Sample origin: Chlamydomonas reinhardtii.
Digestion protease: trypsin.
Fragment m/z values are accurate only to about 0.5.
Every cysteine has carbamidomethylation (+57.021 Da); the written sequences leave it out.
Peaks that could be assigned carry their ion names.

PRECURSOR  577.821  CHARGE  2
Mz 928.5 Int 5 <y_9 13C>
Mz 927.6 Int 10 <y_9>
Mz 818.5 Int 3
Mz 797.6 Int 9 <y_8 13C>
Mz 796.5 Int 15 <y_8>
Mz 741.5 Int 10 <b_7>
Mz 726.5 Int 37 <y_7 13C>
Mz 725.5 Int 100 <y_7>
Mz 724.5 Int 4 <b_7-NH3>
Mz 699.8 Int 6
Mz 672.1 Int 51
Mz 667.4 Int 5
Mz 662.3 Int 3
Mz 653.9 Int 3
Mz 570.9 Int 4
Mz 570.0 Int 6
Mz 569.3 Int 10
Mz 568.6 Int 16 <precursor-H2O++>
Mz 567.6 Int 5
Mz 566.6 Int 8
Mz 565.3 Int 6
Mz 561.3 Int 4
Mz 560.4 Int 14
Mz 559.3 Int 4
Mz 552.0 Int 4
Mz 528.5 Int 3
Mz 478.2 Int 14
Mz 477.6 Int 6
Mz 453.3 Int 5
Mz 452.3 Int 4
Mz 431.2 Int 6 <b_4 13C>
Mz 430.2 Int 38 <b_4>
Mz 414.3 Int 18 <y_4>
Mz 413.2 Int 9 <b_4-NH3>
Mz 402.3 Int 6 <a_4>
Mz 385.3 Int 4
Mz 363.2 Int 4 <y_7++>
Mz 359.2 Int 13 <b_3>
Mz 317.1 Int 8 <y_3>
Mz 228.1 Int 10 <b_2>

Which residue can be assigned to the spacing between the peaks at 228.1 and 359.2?
Peak-to-peak difference 131.1; matches methionine (M), residue mass 131.0.

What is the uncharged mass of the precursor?
Multiplying (m/z − 1.00728) by 2 gives a neutral mass of 1153.627 Da.

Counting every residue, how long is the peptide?
11 residues in total.

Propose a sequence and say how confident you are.
LNMAPTIPAAR (99%)

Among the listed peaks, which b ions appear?
b2, b3, b4 and b7.

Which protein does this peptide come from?
Small ribosomal subunit protein uS4c (rps4, P48270), residues 119 to 129.